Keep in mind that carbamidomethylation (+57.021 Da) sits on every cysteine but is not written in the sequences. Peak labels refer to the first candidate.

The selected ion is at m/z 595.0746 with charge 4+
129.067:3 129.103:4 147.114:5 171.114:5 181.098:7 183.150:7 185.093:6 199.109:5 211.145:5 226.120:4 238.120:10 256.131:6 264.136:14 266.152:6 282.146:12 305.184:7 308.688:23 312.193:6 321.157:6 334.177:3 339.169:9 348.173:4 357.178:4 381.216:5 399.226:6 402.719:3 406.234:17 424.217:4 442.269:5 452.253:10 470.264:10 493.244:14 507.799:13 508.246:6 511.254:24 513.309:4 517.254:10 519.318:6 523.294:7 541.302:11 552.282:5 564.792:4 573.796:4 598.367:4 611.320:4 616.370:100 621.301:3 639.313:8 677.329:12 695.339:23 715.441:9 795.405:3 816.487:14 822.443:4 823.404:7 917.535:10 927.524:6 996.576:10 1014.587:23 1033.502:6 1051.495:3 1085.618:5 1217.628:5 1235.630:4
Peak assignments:
mz,ion
147.11,y1 +K
305.18,y3 +SA
406.23,y4 +T
519.32,y5 +I
616.37,y6 +P
308.69,y6(2+)
715.44,y7 +V
816.49,y8 +T
917.54,y9 +T
1014.59,y10 +P
507.80,y10(2+)
1085.62,y11 +A
129.07,b2 +GA
226.12,b3 +P
552.28,b7
639.31,b8 +S
823.40,b10 +PS
129.10,y1-H2O
996.58,y10-H2O
621.30,b8-H2O
611.32,a8
795.41,a10
171.11,internal-PT-CO
181.10,internal-PT-H2O
183.15,internal-PI-CO
185.09,internal-SP
199.11,internal-PT
211.15,internal-PI
238.12,internal-PGT-H2O
256.13,internal-PGT
264.14,internal-PSP-H2O
266.15,internal-APP
282.15,internal-PSP
312.19,internal-PIT
339.17,internal-PSPG
357.18,internal-PGTT
399.23,internal-PTTV
470.26,internal-PGTTL
511.25,internal-PPAGTS
541.30,internal-PGTTLA
Best hit: GAPPAGTSPSPGTTLAPTTVPITSAK
ID confidence: almost certain
Other possibilities: nothing close
Chemical formula: C104H173N27O36
Precursor error: +6.6 ppm
Explained intensity: 74%
Backbone bonds with an ion: 15 of 25
Precursor neutral mass: 2376.269 Da

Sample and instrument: The sample material stems from Homo sapiens. Proteins were cut into peptides with trypsin. How were the ions fragmented? By HCD.